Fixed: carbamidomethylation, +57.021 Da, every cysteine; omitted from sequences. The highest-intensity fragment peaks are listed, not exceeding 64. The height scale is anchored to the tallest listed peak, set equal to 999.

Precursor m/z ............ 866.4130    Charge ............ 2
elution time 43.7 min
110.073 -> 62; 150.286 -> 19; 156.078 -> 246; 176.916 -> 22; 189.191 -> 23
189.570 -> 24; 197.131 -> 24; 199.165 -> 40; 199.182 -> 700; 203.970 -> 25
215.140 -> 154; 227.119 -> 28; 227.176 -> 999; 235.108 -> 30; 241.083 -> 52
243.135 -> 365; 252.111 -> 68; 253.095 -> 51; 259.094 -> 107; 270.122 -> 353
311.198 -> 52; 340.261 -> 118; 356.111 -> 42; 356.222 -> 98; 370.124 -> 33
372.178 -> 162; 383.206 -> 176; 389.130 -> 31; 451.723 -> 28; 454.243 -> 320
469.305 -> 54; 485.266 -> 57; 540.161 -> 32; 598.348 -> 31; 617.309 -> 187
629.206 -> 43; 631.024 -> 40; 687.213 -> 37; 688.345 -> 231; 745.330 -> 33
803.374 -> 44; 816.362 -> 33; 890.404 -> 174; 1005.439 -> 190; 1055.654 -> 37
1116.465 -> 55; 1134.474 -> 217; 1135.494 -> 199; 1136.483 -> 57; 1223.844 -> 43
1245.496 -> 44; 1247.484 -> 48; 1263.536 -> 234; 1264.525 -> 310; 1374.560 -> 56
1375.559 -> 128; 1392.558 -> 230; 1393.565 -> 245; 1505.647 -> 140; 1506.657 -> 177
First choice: LLLEEEDSDAYALNH
Match confidence: near certain, 99%
Alternatives: none close
Mods: none
Molecular formula: C75H114N18O29
Calculated monoisotopic mass: 1730.7999 Da
Error: +6.7 ppm
Backbone bonds with an ion: 13 of 14
From protein: POU domain class 2-associating factor 1 (POU2AF1, Q16633)
Location: 235-249
Residues the ladder does not order: none
Annotated peaks: {"y1": 156.08, "y2": 270.12, "y3": 383.21, "y4": 454.24, "y5": 617.31, "y6": 688.35, "y7": 803.37, "y8": 890.40, "y9": 1005.44, "y10": 1134.47, "y12": 1392.56, "y13": 1505.65, "b2": 227.18, "b3": 340.26, "b4": 469.31, "b5": 598.35, "y2-H2O": 252.11, "y2-NH3": 253.10, "y10-H2O": 1116.47, "y12-H2O": 1374.56, "a2": 199.18, "internal LE-CO": 215.14, "internal AY": 235.11, "internal EE-H2O": 241.08, "internal LE": 243.14, "internal EE": 259.09, "internal LLE": 356.22, "internal LEE": 372.18, "internal DSDA": 389.13, "internal LLEE": 485.27, "immonium H": 110.07, "y12 isotope": 1393.57, "y13 isotope": 1506.66}

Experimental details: This one is from Homo sapiens. Acquired with HCD fragmentation.